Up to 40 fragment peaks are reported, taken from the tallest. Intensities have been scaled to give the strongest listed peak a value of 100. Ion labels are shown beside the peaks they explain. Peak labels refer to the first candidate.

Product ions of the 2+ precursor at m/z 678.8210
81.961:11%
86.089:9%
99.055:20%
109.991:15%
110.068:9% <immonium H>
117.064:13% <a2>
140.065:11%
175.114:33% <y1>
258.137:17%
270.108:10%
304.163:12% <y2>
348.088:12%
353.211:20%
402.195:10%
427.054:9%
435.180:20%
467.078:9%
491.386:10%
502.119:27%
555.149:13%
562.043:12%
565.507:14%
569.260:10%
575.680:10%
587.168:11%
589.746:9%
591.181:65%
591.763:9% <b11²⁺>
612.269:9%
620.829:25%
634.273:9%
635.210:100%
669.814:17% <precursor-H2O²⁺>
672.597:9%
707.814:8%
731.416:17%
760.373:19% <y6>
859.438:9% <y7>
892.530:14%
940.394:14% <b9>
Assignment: GSTDHVVDELER
Reliability: very likely, 90%
Other possibilities: nothing close
Modified residues: none
Formula: C55H89N17O23
Theoretical neutral mass: 1355.6317 Da
Precursor error: -3.1 ppm
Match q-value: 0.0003
Precursor neutral mass: 1355.627 Da

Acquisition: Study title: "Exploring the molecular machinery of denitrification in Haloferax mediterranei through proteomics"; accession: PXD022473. Sample: Haloferax mediterranei ATCC 33500. Sample conditions: strain: R-4 (ATCC 33500); material: membrane fraction (detergent micelles); genotype: wild type; treatment: anaerobic with 50 mM nitrate (denitrifying); time: 6 days anaerobic incubation; medium: 20% salt water with 0.5% yeast extract; extract: Triton X-100 solubilised membrane proteins; method: reversed-phase peptide LC, positive ESI QTOF, Auto MS/MS. The enzyme used for digestion was trypsin. Fragmentation used: CID.